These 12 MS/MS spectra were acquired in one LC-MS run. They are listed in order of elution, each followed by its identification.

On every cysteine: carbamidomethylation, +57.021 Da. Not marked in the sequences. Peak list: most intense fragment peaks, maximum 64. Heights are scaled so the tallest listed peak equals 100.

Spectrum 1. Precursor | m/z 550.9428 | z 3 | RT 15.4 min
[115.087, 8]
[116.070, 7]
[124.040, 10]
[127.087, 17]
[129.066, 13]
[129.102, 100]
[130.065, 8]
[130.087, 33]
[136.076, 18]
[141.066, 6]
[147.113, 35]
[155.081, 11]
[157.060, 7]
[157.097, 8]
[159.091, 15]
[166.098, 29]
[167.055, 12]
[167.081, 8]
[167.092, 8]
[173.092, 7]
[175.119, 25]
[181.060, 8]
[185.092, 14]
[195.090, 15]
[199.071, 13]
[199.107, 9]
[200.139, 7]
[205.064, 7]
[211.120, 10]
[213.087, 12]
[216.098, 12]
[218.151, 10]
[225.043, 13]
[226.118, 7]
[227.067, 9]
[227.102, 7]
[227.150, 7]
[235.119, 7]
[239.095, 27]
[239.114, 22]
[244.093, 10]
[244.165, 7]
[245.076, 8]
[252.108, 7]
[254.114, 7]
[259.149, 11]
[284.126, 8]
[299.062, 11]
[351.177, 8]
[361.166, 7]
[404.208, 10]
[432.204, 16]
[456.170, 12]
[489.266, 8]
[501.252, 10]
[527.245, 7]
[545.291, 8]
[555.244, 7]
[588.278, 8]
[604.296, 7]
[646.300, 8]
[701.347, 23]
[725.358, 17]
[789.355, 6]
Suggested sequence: NEDKVHNLPDENVK
Conf.: 90%
Monoisotopic mass: 1649.8009 Da
Explained intensity: 30%
Assigned peaks:
129.102  y(1)-H2O
130.087  y(1)-NH3
147.113  y(1)
216.098  a(2)
227.067  b(2)-NH3
244.093  b(2)
351.177  y(6)++
489.266  y(4)
604.296  y(5)
646.300  b(11)++
701.347  y(6)

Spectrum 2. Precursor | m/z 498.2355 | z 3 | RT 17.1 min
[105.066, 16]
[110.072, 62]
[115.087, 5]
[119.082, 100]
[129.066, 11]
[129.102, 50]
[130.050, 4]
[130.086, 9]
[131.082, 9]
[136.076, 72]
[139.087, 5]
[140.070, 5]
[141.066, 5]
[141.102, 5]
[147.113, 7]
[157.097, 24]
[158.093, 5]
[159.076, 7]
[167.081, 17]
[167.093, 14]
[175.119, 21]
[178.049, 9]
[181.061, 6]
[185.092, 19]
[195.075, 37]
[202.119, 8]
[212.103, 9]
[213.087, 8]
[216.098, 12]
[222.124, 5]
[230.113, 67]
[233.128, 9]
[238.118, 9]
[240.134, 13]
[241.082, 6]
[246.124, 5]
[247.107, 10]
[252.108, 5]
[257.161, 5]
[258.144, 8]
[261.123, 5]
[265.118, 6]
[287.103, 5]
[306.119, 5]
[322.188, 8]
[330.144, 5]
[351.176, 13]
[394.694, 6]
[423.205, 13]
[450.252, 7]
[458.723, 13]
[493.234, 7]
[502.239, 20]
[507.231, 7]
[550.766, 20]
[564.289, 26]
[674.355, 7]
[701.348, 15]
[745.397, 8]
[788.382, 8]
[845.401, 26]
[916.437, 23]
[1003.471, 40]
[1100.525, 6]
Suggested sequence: TQYPSAGSHNQFR
Conf.: 99%
Monoisotopic mass: 1491.6855 Da
Explained intensity: 62%
Assigned peaks:
110.072  H immonium
129.066  int AG
131.082  int SA-CO
136.076  Y immonium
141.066  int SA-H2O
157.097  int PS-CO
158.093  y(1)-NH3
159.076  int SA
167.081  int PS-H2O
175.119  y(1)
185.092  int PS
202.119  a(2)
212.103  b(2)-H2O
213.087  b(2)-NH3
216.098  int SAG
230.113  b(2)
233.128  int YP-CO
252.108  int HN
261.123  int YP
322.188  y(2)
351.176  y(5)++
394.694  y(6)++
423.205  y(7)++
458.723  y(8)++
493.234  y(9)-H2O++
502.239  y(9)++
550.766  y(10)++
564.289  y(4)
701.348  y(5)
788.382  y(6)
845.401  y(7)
916.437  y(8)
1003.471  y(9)
1100.525  y(10)

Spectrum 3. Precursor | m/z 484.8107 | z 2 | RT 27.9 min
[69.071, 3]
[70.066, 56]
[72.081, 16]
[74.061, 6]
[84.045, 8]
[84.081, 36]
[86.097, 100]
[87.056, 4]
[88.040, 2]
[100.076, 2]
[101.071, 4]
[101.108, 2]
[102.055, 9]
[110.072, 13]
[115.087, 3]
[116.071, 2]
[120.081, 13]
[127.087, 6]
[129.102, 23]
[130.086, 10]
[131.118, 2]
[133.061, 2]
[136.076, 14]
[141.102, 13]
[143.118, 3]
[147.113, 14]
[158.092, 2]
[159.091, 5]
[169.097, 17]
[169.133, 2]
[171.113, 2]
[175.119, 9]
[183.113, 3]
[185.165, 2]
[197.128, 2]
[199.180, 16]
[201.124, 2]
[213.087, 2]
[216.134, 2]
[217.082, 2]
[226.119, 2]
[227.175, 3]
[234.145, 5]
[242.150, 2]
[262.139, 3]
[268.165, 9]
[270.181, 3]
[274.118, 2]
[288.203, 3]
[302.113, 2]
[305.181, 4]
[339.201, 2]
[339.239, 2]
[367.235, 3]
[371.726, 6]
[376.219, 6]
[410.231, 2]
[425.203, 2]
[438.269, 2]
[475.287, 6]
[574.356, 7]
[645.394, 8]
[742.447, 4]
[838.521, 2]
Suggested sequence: LLPAVVAASK
Conf.: 99%
Monoisotopic mass: 967.6066 Da
Explained intensity: 73%
Assigned peaks:
70.066  P immonium
72.081  V immonium
84.081  K-NH3 immonium
86.097  L/I immonium
101.108  K immonium
129.102  y(1)-H2O
130.086  y(1)-NH3
141.102  int PA-CO
143.118  int AV-CO
147.113  y(1)
169.097  int PA
171.113  int AV
199.180  a(2)
216.134  y(2)-H2O
227.175  b(2)
234.145  y(2)
242.150  int VAA
268.165  int PAV
270.181  int AVV
305.181  y(3)
367.235  int PAVV
371.726  y(8)++
376.219  y(4)
438.269  int PAVVA
475.287  y(5)
574.356  y(6)
645.394  y(7)
742.447  y(8)

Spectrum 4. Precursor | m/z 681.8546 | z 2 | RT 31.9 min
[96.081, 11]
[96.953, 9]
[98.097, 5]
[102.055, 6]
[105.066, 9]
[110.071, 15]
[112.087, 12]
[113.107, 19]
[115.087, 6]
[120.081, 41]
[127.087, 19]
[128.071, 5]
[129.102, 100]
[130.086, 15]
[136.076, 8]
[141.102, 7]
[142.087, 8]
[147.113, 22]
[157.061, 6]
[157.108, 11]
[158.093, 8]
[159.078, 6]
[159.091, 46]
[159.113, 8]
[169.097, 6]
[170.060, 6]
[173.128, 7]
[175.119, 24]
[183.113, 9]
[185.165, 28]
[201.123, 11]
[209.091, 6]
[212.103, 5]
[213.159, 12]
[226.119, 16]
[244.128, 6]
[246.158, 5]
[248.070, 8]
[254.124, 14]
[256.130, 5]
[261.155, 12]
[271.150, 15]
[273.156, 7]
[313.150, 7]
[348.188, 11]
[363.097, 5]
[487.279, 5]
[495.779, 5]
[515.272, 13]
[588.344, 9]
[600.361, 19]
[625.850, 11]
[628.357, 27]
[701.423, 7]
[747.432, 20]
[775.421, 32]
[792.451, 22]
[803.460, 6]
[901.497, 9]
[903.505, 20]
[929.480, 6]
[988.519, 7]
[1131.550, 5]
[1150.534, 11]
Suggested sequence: IVSCSDITAVAAR
Conf.: 90%
Monoisotopic mass: 1361.6973 Da
Explained intensity: 17%
Assigned peaks:
112.087  R-NH3 immonium
157.108  y(1)-H2O
158.093  y(1)-NH3
175.119  y(1)
185.165  a(2)
213.159  b(2)
246.158  y(2)
588.344  y(6)
701.423  y(7)
903.505  y(9)
1150.534  y(11)

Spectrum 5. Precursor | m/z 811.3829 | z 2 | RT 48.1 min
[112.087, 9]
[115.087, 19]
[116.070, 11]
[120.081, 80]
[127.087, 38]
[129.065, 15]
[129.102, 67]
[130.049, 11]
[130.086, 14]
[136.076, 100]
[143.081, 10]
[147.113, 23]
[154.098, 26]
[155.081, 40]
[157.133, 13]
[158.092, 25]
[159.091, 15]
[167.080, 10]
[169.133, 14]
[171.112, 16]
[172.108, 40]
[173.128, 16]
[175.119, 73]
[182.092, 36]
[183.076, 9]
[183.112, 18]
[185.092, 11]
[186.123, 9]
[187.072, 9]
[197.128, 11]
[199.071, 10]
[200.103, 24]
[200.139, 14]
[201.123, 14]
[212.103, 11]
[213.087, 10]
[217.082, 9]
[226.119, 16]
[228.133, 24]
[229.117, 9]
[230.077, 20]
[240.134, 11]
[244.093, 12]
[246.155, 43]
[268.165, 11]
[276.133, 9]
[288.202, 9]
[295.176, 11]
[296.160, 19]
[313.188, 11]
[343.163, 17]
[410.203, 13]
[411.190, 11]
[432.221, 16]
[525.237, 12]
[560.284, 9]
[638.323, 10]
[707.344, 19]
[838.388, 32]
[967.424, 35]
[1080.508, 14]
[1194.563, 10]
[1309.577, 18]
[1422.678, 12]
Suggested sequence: QALDNLEMFQGEAR
Conf.: 99%
Monoisotopic mass: 1620.7566 Da
Explained intensity: 54%
Assigned peaks:
112.087  R-NH3 immonium
120.081  F immonium
158.092  y(1)-NH3
172.108  a(2)
175.119  y(1)
182.092  b(2)-H2O
183.076  b(2)-NH3
187.072  int GE
200.103  b(2)
200.139  int NL-CO
201.123  int LD-CO
228.133  int NL
229.117  int LD
230.077  int DN
246.155  y(2)
276.133  int FQ
295.176  b(3)-H2O
296.160  b(3)-NH3
313.188  b(3)
343.163  int LDN
410.203  b(4)-H2O
411.190  b(4)-NH3
432.221  y(4)
525.237  b(5)-NH3
560.284  y(5)
638.323  b(6)-NH3
707.344  y(6)
838.388  y(7)
967.424  y(8)
1080.508  y(9)
1194.563  y(10)
1309.577  y(11)
1422.678  y(12)

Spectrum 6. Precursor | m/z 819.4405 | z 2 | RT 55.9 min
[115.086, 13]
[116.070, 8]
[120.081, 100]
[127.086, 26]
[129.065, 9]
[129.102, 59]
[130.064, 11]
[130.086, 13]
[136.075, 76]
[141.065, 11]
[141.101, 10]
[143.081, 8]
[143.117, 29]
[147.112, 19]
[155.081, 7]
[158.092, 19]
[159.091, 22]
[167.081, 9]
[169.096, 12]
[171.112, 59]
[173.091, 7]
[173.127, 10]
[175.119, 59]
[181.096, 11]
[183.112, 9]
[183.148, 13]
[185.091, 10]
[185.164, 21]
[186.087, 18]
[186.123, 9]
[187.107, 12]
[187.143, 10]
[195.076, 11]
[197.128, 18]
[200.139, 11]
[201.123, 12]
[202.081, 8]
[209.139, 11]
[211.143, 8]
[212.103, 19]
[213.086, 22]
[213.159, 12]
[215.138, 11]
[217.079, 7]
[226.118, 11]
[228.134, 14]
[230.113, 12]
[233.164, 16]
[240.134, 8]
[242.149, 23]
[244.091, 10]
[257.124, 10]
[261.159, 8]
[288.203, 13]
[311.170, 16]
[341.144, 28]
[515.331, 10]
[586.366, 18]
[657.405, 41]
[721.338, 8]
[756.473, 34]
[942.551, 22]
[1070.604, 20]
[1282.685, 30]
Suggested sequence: VAANPDQWVAAVQLR
Conf.: 99%
Monoisotopic mass: 1636.8685 Da
Explained intensity: 36%
Assigned peaks:
143.117  a(2)
158.092  y(1)-NH3
159.091  W immonium
171.112  b(2)
175.119  y(1)
242.149  b(3)
257.124  int AAN
288.203  y(2)
341.144  int PDQ
515.331  y(4)
586.366  y(5)
657.405  y(6)
756.473  y(7)
942.551  y(8)
1070.604  y(9)
1282.685  y(11)

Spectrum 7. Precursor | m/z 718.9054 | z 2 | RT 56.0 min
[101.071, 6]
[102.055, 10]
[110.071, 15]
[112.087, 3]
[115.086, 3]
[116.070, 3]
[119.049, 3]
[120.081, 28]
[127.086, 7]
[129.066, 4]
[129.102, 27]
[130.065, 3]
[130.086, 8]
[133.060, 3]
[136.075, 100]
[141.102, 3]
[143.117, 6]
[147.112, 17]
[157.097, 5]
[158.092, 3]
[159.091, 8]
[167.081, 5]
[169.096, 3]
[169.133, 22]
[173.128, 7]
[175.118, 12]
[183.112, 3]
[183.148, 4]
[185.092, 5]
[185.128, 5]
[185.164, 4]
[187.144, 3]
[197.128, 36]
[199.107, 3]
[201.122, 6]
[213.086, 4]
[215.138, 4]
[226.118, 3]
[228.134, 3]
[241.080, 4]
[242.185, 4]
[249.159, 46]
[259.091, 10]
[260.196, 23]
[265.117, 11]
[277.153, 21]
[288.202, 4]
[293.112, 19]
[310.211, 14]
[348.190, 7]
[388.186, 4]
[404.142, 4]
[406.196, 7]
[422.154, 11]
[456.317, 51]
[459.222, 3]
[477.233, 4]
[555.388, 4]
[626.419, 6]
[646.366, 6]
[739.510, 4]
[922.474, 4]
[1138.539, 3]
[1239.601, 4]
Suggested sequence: IYEEYLAVPVIK
Conf.: 99%
Monoisotopic mass: 1435.7963 Da
Explained intensity: 71%
Assigned peaks:
102.055  E immonium
129.102  y(1)-H2O
130.086  y(1)-NH3
136.075  Y immonium
147.112  y(1)
169.133  int VP-CO
185.128  int LA
197.128  int VP
241.080  int EE-H2O
242.185  y(2)-H2O
249.159  a(2)
259.091  int EE
260.196  y(2)
265.117  int YE-CO
277.153  b(2)
293.112  int YE
310.211  int PVI
348.190  int YLA
388.186  b(3)-H2O
404.142  int YEE-H2O
406.196  b(3)
422.154  int YEE
456.317  y(4)
477.233  int EYLA
555.388  y(5)
626.419  y(6)
739.510  y(7)

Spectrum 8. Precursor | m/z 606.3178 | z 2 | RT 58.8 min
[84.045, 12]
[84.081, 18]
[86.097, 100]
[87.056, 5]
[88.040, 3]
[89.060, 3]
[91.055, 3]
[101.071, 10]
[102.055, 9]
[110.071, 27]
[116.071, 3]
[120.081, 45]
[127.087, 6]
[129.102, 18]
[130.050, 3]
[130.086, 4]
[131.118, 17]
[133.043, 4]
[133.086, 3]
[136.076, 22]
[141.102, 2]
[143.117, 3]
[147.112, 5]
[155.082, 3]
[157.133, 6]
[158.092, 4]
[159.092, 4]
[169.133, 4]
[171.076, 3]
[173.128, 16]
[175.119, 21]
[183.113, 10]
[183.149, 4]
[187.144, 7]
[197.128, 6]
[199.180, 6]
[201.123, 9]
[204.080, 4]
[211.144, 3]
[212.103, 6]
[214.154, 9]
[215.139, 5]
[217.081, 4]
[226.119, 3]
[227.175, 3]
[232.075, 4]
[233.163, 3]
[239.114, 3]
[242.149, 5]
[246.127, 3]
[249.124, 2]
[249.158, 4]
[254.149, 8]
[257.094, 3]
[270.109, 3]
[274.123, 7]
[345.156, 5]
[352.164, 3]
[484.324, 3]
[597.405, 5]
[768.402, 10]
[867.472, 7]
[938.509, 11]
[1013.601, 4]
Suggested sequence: LCAVGFFLER
Conf.: 90%
Monoisotopic mass: 1210.6169 Da
Explained intensity: 43%
Assigned peaks:
84.045  E-H2O immonium
86.097  L/I immonium
102.055  E immonium
120.081  F immonium
133.043  C(cam) immonium
158.092  y(1)-NH3
175.119  y(1)
246.127  a(2)
274.123  b(2)
345.156  b(3)
352.164  int GFF
768.402  y(6)
867.472  y(7)
938.509  y(8)

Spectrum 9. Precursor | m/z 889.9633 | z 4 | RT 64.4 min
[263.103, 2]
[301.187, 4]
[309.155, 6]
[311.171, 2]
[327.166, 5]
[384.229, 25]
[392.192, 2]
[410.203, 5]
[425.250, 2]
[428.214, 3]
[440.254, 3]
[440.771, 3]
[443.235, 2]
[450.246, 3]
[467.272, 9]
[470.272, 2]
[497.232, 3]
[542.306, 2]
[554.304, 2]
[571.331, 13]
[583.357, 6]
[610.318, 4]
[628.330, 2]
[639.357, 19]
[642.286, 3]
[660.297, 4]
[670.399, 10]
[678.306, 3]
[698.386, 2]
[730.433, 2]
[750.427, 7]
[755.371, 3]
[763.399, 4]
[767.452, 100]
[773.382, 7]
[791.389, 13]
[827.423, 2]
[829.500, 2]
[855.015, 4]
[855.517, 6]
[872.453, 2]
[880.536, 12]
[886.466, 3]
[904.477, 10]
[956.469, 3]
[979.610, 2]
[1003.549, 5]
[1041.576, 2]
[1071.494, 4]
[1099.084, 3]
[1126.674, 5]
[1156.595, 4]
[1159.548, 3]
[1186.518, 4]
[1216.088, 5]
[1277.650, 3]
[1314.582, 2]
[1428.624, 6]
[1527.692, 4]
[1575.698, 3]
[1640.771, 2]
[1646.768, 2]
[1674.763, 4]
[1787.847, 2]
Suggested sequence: IPAGTTSYLVNQDDEEDLRVVDFVIPVNRPGK
Conf.: 99%
Monoisotopic mass: 3555.8209 Da
Explained intensity: 71%
Assigned peaks:
263.103  int DF
301.187  y(3)
311.171  int PVN
327.166  int PAGT
384.229  y(7)++
428.214  int PAGTT
440.254  b(5)
440.771  y(8)++
467.272  int PVNR
470.272  int RVVD
554.304  y(5)-NH3
571.331  y(5)
610.318  b(7)-H2O
628.330  b(7)
670.399  y(6)
750.427  y(7)-NH3
763.399  a(8)
767.452  y(7)
773.382  b(8)-H2O
791.389  b(8)
855.015  y(15)++
855.517  y(15)++ 13C
880.536  y(8)
886.466  b(9)-H2O
904.477  b(9)
979.610  y(9)
1003.549  b(10)
1041.576  y(18)++
1099.084  y(19)++
1126.674  y(10)
1156.595  y(20)++
1216.088  b(22)++
1277.650  y(22)++

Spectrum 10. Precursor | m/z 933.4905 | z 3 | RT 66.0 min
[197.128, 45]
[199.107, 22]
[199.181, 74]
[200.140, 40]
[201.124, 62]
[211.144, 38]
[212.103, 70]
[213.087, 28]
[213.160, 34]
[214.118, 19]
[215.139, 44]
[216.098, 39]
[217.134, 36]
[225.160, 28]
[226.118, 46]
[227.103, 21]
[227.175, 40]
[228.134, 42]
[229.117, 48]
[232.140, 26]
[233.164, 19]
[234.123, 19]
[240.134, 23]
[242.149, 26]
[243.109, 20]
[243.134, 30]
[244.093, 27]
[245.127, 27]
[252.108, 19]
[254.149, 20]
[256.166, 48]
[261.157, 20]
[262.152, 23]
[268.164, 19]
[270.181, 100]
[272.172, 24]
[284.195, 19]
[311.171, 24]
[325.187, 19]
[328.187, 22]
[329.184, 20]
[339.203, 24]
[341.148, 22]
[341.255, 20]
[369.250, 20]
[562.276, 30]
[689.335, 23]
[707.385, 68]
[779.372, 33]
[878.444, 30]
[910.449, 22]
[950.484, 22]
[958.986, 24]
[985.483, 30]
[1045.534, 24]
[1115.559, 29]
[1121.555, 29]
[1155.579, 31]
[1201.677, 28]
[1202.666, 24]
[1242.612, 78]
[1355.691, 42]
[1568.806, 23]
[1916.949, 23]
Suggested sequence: IGVVLSGGQAPGGHNVISGIYDYLQQR
Conf.: 90%
Monoisotopic mass: 2797.4511 Da
Explained intensity: 35%
Assigned peaks:
212.103  int PGG
226.118  int APG
243.109  int GGQ
252.108  int GGH
256.166  int GVV
270.181  b(3)
341.255  a(4)
369.250  b(4)
562.276  int PGGHNV
707.385  y(5)
958.986  y(17)++
985.483  y(7)
1115.559  y(21)++
1155.579  y(9)
1242.612  y(10)
1355.691  y(11)
1568.806  y(13)
1916.949  y(17)

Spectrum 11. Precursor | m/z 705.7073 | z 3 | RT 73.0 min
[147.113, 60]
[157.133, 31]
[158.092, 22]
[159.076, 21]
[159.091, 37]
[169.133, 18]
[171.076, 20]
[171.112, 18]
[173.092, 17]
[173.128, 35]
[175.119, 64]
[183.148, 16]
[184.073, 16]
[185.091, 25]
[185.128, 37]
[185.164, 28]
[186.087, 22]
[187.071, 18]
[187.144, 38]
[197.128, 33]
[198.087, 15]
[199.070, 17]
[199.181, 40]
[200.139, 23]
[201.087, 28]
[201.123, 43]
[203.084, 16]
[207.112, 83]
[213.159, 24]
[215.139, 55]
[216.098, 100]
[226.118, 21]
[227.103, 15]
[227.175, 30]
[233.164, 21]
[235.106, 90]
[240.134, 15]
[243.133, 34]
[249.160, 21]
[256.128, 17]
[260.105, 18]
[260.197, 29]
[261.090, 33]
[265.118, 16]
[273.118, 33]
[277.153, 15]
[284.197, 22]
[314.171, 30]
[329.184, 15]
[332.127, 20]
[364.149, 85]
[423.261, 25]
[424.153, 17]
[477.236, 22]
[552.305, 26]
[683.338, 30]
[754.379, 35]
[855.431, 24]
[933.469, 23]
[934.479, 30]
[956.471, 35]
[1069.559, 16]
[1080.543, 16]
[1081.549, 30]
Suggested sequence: YAEILASQGLLTTAMEYLK
Conf.: 99%
Monoisotopic mass: 2114.0969 Da
Explained intensity: 37%
Assigned peaks:
147.113  y(1)
207.112  a(2)
235.106  b(2)
260.197  y(2)
273.118  int SQG
284.197  int GLL
314.171  int AEI
332.127  int AME
364.149  b(3)
423.261  y(3)
424.153  int MEY
477.236  b(4)
552.305  y(4)
683.338  y(5)
754.379  y(6)
855.431  y(7)
933.469  b(9)
956.471  y(8)
1069.559  y(9)

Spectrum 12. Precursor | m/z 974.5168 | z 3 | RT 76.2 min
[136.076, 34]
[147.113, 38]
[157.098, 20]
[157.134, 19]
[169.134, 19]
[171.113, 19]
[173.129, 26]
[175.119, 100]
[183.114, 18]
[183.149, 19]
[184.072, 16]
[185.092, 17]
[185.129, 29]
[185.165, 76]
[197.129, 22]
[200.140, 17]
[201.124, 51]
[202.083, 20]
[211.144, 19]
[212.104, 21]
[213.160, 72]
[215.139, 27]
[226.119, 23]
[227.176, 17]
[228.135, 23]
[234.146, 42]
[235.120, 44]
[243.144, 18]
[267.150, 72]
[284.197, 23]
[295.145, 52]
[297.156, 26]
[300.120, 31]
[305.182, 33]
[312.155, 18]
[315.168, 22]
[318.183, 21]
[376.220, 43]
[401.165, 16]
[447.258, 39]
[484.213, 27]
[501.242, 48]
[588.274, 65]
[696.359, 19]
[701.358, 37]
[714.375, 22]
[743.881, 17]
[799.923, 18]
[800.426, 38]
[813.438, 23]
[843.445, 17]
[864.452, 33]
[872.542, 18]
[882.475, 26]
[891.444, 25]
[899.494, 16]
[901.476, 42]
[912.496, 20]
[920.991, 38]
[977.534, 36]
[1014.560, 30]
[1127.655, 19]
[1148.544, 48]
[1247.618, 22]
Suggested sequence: VLTSETTVVLGFLNSLVGAESDELAAASK
Conf.: 90%
Monoisotopic mass: 2920.5281 Da
Explained intensity: 29%
Assigned peaks:
147.113  y(1)
185.165  a(2)
213.160  b(2)
228.135  int VGA
234.146  y(2)
297.156  int LNS-H2O
305.182  y(3)
315.168  int LNS
318.183  int LGF
376.220  y(4)
447.258  y(5)
714.375  b(7)-H2O
813.438  b(8)-H2O
891.444  y(9)
1148.544  y(12)
1247.618  y(13)

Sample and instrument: The peptides come from proteins digested with trypsin. Ions fragmented via HCD.